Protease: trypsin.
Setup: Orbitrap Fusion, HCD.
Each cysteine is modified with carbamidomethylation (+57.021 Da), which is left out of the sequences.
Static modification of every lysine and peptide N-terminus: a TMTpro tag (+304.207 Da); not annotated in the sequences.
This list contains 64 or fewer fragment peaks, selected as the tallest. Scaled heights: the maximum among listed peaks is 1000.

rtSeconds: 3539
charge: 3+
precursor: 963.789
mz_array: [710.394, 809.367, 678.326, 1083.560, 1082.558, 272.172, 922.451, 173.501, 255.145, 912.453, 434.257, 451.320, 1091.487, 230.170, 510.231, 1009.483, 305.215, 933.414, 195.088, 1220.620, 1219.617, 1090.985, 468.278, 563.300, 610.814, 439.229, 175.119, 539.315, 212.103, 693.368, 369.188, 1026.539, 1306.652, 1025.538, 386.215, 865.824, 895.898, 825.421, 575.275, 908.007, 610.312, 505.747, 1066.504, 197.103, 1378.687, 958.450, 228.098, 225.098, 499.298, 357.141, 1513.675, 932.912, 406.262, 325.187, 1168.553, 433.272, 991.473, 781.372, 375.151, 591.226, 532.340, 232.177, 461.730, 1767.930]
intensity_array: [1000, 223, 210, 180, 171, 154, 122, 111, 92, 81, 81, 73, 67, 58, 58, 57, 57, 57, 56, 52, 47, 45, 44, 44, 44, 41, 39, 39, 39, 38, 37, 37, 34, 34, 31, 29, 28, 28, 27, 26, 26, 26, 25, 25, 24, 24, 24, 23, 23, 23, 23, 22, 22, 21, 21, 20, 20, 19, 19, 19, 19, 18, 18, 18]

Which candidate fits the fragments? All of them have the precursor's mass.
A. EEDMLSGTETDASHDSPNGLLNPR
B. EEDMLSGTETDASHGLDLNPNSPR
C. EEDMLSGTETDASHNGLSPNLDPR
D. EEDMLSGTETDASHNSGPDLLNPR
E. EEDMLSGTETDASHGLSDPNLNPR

Selected: E, EEDMLSGTETDASHGLSDPNLNPR. Matched b and y ion counts: 15 for A, 16 for B, 13 for C, 15 for D and 20 for E.

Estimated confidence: 0.99
Peak assignments: 175.119 = y1 +R | 272.172 = y2 +P | 386.215 = y3 +N | 499.298 = y4 +L | 710.394 = y6 +PN | 825.421 = y7 +D | 912.453 = y8 +S | 1025.538 = y9 +L | 1082.558 = y10 +G | 1219.617 = y11 +H | 610.312 = y11(2+) | 1306.652 = y12 +S | 434.257 = b1 +E | 563.300 = b2 +E | 678.326 = b3 +D | 809.367 = b4 +M | 922.451 = b5 +L | 1009.483 = b6 +S | 1066.504 = b7 +G | 932.912 = b15(2+) | 255.145 = y2-NH3 | 369.188 = y3-NH3 | 693.368 = y6-NH3 | 991.473 = b6-H2O | 406.262 = a1 | 781.372 = a4 | 195.088 = internal HG | 197.103 = internal SH-CO | 212.103 = internal PN | 225.098 = internal SH | 325.187 = internal PNL | 375.151 = internal SGTE | 439.229 = internal PNLN | 305.215 = cleaved tag | 1026.539 = y9 13C | 1083.560 = y10 13C | 1220.620 = y11 13C